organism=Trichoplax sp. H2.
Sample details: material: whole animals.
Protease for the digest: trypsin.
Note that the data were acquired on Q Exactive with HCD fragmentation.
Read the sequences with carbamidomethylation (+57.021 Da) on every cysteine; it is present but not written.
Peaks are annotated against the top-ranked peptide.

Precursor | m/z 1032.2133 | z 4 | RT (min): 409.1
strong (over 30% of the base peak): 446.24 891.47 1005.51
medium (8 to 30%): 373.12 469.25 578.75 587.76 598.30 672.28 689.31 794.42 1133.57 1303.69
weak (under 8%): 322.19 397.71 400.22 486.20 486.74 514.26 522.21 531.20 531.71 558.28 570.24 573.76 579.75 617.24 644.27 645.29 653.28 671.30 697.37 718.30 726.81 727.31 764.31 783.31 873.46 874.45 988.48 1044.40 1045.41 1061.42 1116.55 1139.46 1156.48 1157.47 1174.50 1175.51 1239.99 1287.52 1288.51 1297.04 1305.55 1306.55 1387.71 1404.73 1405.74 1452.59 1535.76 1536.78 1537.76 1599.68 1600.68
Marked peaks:
y2	322.19
PCD internal	373.12
y6(2+)	397.71
TGLQ internal	400.22
y7(2+)	446.24
y3	469.25
PCDL internal	486.20
b9-H2O(2+)	522.21
y9-H2O(2+)	558.28
b10-H2O(2+)	578.75
b10(2+)	587.76
y4	598.30
PCDLM internal	617.24
b11-H2O(2+)	644.27
b11(2+)	653.28
b6-H2O	671.30
b6-NH3	672.28
b6	689.31
y5	697.37
b12-NH3(2+)	718.30
b12(2+)	726.81
b12(2+) isotope	727.31
PCDLMF internal	764.31
y6	794.42
y7-H2O	873.46
y7-NH3	874.45
y7	891.47
y8-NH3	988.48
y8	1005.51
b9	1061.42
y9-NH3	1116.55
y9	1133.57
b10-H2O	1156.48
b10-NH3	1157.47
b10	1174.50
b10 isotope	1175.51
b11-H2O	1287.52
b11-NH3	1288.51
y11	1303.69
b11	1305.55
b11 isotope	1306.55
y12-NH3	1387.71
y12	1404.73
y12 isotope	1405.74
y13	1535.76
b13	1599.68
Match: QTDKSEPCDLMFFGSDDNFENIMTGLQNPPVEFFR
Confidence: confident, 99%
Molecular formula: C181H265N45O60S3; Error: +0.3 ppm; Cleavages seen: 17 of 34; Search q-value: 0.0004; Protein match: SCP2 domain-containing protein (TRIADDRAFT_59382, B3S4X5); Neutral mass: 4124.824 Da; Residues the ladder does not order: Q1-E6, P7-D9, G14-I22, G25-L26, F34-R35